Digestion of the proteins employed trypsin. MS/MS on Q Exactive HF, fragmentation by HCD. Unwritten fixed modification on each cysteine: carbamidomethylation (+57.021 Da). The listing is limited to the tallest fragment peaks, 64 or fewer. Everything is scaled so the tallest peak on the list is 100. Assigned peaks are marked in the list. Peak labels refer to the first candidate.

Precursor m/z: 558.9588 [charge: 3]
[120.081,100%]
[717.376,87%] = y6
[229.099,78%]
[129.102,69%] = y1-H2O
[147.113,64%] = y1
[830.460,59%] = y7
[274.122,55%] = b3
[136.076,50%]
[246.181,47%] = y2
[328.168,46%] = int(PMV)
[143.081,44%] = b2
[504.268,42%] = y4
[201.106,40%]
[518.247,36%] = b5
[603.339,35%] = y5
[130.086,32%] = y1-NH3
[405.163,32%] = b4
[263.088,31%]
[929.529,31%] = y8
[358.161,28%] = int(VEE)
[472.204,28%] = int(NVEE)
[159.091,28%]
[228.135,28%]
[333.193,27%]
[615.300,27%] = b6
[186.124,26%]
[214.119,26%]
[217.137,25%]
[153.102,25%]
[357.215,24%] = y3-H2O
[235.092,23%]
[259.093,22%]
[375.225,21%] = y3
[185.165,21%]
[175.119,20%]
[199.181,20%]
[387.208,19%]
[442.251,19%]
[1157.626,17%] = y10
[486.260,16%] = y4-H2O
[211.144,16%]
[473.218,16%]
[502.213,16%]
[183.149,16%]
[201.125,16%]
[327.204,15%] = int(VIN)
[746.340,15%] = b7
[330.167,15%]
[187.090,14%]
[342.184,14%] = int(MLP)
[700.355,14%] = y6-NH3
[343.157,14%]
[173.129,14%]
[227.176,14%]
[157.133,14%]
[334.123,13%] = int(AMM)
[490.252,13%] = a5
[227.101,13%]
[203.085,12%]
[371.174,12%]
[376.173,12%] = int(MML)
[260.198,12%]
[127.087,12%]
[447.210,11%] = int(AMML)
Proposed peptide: AAMMLPMVINVEEVK (99%)
Elemental formula: C73H127N17O21S3 | Theoretical neutral mass: 1673.8555 Da | Precursor mass error: -0.5 ppm | Matched intensity: 53% | Bond coverage: 13 of 14 | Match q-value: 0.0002 | Neutral mass: 1673.855 Da | Residues the ladder does not order: none